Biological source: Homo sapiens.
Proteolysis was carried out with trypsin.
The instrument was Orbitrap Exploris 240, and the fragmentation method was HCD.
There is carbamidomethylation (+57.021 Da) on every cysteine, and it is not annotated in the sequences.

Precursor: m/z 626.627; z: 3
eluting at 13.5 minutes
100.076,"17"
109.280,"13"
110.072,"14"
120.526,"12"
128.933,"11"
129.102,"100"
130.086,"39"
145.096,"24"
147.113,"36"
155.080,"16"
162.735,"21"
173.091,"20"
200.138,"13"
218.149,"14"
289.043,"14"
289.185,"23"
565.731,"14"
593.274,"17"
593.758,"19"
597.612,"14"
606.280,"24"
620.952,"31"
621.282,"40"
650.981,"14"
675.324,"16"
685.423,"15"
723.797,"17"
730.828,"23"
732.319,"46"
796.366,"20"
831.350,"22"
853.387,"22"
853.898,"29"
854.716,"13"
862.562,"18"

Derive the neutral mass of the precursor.
First m/z − 1.00728, then × 3: 1876.859 Da.

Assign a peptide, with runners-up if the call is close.
ATNKQMREEDQEEAAK 99%

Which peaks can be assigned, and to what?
{"y1-H2O": 129.102, "y12++": 732.319, "parent-NH3+++ iso1": 621.282, "y1-NH3": 130.086, "y1": 147.113, "parent-NH3+++": 620.952, "y3++": 145.096, "y3": 289.185, "b12++": 730.828, "y14++": 853.387, "y13++": 796.366, "b2": 173.091, "b10-NH3++": 593.758, "y12-NH3++": 723.797, "b10-H2O++": 593.274, "b2-H2O": 155.080, "y6": 675.324, "y2": 218.149, "y2-H2O": 200.138}

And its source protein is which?
Ribosome biogenesis regulatory protein homolog (RRS1, Q15050), residues 287 to 302.

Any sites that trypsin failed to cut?
2, located after K4 and R7.